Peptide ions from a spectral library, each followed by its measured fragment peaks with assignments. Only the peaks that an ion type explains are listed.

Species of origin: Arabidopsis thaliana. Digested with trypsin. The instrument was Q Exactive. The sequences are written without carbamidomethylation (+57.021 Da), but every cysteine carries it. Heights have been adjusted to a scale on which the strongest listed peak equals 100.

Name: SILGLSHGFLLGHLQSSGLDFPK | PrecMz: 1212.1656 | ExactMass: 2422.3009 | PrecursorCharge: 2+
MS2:
147.11 [21] y1
173.13 [19] a2
201.12 [23] b2
226.16 [23] y2-H2O
244.17 [84] y2
371.23 [32] b4
391.24 [100] y3
506.26 [31] y4
676.37 [23] y6
680.42 [20] a7
690.40 [24] b7-H2O
708.41 [22] b7
763.40 [21] y7
765.43 [26] b8
850.43 [36] y8
912.49 [35] b9
926.99 [34] y17++
970.51 [22] y18++
978.49 [22] y9
1017.05 [72] b20++
1025.58 [54] b10
1055.56 [21] y20++
1090.59 [31] b21++
1091.58 [58] y10
1112.11 [23] y21++
1138.67 [49] b11
1195.68 [23] b12
1203.16 [28] p-H2O++
1228.64 [23] y11
1285.67 [63] y12
1332.75 [31] b13
1398.75 [38] y13
1445.84 [25] b14
1511.83 [24] y14
1573.89 [18] b15
1715.92 [50] y16
1940.03 [20] y18
2033.10 [45] b20
P(correct): 0.99

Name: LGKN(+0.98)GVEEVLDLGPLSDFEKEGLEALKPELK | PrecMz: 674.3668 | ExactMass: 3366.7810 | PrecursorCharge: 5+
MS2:
120.08 [12] immonium F
127.09 [10] int GP-CO
129.10 [24] y1-H2O
147.11 [8] y1
155.08 [17] int GP
185.17 [48] int VL-CO
201.12 [26] int LS
213.16 [31] int VL
229.12 [19] int VE
260.20 [22] y2
414.71 [11] b8++
464.24 [7] b9++
486.30 [33] y4
570.33 [8] b6
578.30 [7] b11++
614.40 [9] y5
681.71 [27] y18+++
699.37 [12] b7
700.72 [32] y19+++
738.41 [7] y20+++
798.52 [11] y7
815.96 [8] y14++
828.41 [44] b8
873.47 [14] y15++
916.99 [39] y16++
927.48 [24] b9
973.54 [13] y17++
1022.06 [14] y18++
1050.57 [19] y19++
1097.67 [8] y10
1138.58 [100] b11-NH3
1155.60 [11] b11
P(correct): 0.90